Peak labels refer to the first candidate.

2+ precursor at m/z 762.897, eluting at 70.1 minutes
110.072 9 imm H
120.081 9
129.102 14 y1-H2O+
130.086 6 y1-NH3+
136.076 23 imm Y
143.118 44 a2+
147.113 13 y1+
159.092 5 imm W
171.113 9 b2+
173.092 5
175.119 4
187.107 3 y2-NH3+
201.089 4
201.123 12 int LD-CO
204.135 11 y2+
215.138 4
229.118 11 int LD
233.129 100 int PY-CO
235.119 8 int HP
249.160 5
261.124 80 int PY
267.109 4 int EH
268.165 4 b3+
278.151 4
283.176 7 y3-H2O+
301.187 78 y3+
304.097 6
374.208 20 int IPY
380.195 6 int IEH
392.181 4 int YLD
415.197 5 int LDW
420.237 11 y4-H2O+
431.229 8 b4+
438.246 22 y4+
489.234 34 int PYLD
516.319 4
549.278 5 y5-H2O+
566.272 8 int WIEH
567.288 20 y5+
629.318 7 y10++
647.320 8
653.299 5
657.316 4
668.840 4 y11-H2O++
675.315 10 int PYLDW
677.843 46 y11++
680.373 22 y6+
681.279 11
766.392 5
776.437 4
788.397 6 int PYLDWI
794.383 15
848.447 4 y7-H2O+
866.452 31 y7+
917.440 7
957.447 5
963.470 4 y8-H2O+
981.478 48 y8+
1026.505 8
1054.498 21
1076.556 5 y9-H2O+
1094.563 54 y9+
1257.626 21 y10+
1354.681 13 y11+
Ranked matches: {"GIPYLDWIEHPGK": "99%"}
Molecular formula: C73H105N17O19; Theoretical neutral mass: 1523.7773 Da; Explained intensity: 86%; Protein match: RagB/SusD family nutrient uptake outer membrane protein (V1I91_14015, A0ABU7IW30); Precursor neutral mass: 1523.779 Da; Order not shown by the fragments: G1-I2

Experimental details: Sampled organism(s): Maribacter sp. MAR_2009_72. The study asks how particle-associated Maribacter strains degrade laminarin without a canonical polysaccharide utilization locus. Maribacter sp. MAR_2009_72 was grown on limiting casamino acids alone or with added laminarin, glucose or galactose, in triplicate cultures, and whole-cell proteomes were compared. Sample conditions: strain: MAR_2009_72 (DSM 29384); material: cells; medium: HaHa_100V with 0.3 g/L casamino acids; treatment: galactose; dose: 2 g/L; time: harvest at OD600 0.25. The peptides come from proteins digested with trypsin. Acquisition details: instrument Q Exactive HF, fragmentation HCD.